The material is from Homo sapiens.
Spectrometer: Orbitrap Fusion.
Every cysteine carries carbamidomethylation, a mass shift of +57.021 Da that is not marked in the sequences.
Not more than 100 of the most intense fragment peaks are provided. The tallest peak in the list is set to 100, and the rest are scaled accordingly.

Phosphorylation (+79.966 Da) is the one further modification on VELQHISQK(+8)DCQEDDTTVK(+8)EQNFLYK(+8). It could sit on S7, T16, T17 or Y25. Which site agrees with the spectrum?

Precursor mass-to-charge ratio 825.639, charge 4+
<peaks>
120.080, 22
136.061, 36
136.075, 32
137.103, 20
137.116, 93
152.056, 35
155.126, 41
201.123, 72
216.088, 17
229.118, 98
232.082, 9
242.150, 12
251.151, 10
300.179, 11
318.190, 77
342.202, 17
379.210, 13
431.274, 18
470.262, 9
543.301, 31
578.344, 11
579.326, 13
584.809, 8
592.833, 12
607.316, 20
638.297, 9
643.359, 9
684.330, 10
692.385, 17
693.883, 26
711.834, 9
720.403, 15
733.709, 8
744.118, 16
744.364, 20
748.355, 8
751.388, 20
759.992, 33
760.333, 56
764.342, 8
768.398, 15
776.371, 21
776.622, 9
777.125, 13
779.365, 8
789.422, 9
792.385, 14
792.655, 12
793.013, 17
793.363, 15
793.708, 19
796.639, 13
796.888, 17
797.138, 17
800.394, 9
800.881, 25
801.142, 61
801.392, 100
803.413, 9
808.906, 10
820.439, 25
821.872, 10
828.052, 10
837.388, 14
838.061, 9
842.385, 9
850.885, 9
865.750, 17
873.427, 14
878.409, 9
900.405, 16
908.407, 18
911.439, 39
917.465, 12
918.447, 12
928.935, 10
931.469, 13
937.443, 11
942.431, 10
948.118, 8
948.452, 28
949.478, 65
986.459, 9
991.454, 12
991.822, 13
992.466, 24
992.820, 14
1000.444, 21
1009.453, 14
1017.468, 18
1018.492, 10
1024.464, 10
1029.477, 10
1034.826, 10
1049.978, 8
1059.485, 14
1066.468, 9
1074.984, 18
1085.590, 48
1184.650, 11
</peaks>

Localization to S7 is in line with y11²⁺ at 693.883, y12²⁺ at 751.388 and y16²⁺ at 1017.468; localization to T16 is not. Agreement with y11²⁺ at 693.883, y12²⁺ at 751.388 and y16²⁺ at 1017.468 is found for S7 but not for T17. Take y2 at 318.190, y7 at 949.478 and y8 at 1085.590: this evidence fits S7 and not Y25. The site turns out to be S7: VELQHIS(ph)QK(+8)DCQEDDTTVK(+8)EQNFLYK(+8).

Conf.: 99%
Identified fragments:
- prec-H3PO4⁴⁺+i, 801.392
- b2, 229.118
- y1-H2O, 137.116
- y2, 318.190
- a2, 201.123
- y7, 949.478
- prec-H3PO4⁴⁺, 801.142
- y8, 1085.590
- y1, 155.126
- immonium Y, 136.075
- y8²⁺, 543.301
- y11²⁺, 693.883
- y6, 820.439
- immonium F, 120.080
- y12²⁺, 751.388
- b5, 607.316
- y16²⁺, 1017.468
- y3, 431.274
- y17²⁺, 1074.984
- b15-H3PO4²⁺, 908.407
- y5, 692.385
- b3, 342.202
- b13-H3PO4²⁺, 793.363
- b6, 720.403
- y14²⁺, 873.427
- b17-H3PO4²⁺, 1009.453
- int. LQH, 379.210
- a5, 579.326
- y7-H2O, 931.469
- y9²⁺, 592.833
- int. LQ, 242.150
- b8-H3PO4, 917.465
- y2-H2O, 300.179
- y15²⁺, 937.443
- y9, 1184.650
- y4, 578.344
- y13²⁺, 808.906
- y24³⁺, 1024.464
- int. HI, 251.151
- y15-NH3²⁺, 928.935
- y13-NH3²⁺, 800.394
- b4, 470.262
- y6-NH3, 803.413
- b14-H3PO4²⁺, 850.885
- b7-H3PO4, 789.422
- y17-NH3²⁺, 1066.468
- y10²⁺, 643.359
- b10-H3PO4²⁺, 584.809